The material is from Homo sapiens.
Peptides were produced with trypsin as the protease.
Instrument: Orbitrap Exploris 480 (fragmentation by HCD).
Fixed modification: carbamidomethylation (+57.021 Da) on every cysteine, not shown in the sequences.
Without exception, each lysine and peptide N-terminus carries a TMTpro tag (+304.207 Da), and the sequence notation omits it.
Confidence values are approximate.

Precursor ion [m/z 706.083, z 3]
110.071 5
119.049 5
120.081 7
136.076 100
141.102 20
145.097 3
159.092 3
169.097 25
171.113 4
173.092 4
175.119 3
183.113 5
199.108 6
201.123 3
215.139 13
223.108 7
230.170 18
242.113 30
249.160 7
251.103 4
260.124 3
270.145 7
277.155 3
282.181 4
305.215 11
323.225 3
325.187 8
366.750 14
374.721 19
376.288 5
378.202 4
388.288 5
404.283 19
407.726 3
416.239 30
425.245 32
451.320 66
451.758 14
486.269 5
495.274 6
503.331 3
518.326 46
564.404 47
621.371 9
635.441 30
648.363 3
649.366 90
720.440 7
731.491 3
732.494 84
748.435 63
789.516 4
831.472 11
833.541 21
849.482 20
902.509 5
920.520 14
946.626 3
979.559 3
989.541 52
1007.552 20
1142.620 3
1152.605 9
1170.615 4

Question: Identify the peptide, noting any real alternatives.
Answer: VNMVTASYITPALK 0.99

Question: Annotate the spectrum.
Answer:
451.320	y(1)
564.404	y(2)
635.441	y(3)
732.494	y(4)
366.750	y(4)^2+
833.541	y(5)
946.626	y(6)
404.283	b(1)
518.326	b(2)
649.366	b(3)
748.435	b(4)
849.482	b(5)
920.520	b(6)
1007.552	b(7)
1170.615	b(8)
831.472	b(5)-H2O
902.509	b(6)-H2O
989.541	b(7)-H2O
1152.605	b(8)-H2O
376.288	a(1)
621.371	a(3)
720.440	a(4)
979.559	a(7)
1142.620	a(8)
141.102	int PA-CO
145.097	int TA-CO
169.097	int PA
171.113	int TP-CO
173.092	int TA
183.113	int VT-H2O
199.108	int TP
201.123	int VT
215.139	int IT
223.108	int SY-CO
242.113	int TAS-H2O
249.160	int YI-CO
251.103	int SY
260.124	int TAS
270.145	int TPA
277.155	int YI
282.181	int PAL
378.202	int YIT
136.076	immonium Y
305.215	intact tag

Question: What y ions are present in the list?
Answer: y1, y2, y3, y4, y5 and y6.

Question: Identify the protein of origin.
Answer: Alpha-aminoadipic semialdehyde synthase, mitochondrial (AASS, Q9UDR5), residues 571 to 584.

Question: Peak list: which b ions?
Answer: b1, b2, b3, b4, b5, b6, b7 and b8.

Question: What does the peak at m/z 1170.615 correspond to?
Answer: That's b(8) at m/z 1170.615, in other words the first 8 residues (VNMVTASY), charge 1+.